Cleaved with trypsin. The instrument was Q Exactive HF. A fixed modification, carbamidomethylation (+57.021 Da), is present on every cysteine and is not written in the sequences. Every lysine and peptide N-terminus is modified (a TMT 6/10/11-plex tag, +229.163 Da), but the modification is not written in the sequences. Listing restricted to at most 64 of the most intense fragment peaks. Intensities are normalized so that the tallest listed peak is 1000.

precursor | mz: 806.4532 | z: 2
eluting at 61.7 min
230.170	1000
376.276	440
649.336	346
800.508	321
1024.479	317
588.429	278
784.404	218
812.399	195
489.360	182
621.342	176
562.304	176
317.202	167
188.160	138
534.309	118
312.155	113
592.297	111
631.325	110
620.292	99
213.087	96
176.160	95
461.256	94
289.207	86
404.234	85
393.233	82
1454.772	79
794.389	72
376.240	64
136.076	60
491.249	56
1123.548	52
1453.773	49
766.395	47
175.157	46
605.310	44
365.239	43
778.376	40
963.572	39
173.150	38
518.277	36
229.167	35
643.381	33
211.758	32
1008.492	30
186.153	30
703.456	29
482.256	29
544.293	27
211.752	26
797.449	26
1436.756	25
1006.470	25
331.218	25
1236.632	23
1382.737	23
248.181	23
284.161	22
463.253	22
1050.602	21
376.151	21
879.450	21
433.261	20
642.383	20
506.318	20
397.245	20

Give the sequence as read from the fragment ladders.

Precursor m/z 806.4532, charge 2+, neutral mass 1610.892 Da.

From the C-terminus, the y series, with water plus one proton (19.018) as its origin:
y1 376.276: +357.258 = K(+229.16)
y2 489.360: +113.084 = L/I
y3 588.429: +99.069 = V
y4 703.456: +115.027 = D
y5 800.508: +97.052 = P
y6 963.572: +163.064 = Y
y7 1050.602: +87.030 = S
Going from the last y ion to the whole peptide (MH+): 561.30 = a stretch of undetermined residues

b series | from N-terminus | start H+ (1.007):
b1 317.202: +316.195 = S with the terminal +229.16
b2 404.234: +87.032 = S
b3 461.256: +57.022 = G
b4 562.304: +101.048 = T
b5 649.336: +87.032 = S
b6 812.399: +163.063 = Y
b8 1024.479: +212.080 = a gap, perhaps D + P
b9 1123.548: +99.069 = V
b10 1236.632: +113.084 = L/I
From the last b ion to the whole peptide (MH+ - H2O): 357.26 = K(+229.16)

The match is the peptide SSGTSYPDVLK. Its calculated mass is 1610.892 Da. Note that the steps do not separate L from I.

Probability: 0.99
Fragment assignments: 136.076: imm Y, 213.087: internal PD, 230.170: cleaved tag, 289.207: a(1), 312.155: internal PDV, 317.202: b(1), 376.151: internal YPD, 376.240: a(2), 376.276: y(1), 404.234: b(2), 433.261: a(3), 461.256: b(3), 489.360: y(2), 534.309: a(4), 544.293: b(4)-H2O, 562.304: b(4), 588.429: y(3), 621.342: a(5), 631.325: b(5)-H2O, 649.336: b(5), 703.456: y(4), 784.404: a(6), 794.389: b(6)-H2O, 797.449: parent-H2O^2+, 800.508: y(5), 812.399: b(6), 963.572: y(6), 1006.470: b(8)-H2O, 1024.479: b(8), 1050.602: y(7), 1123.548: b(9), 1236.632: b(10)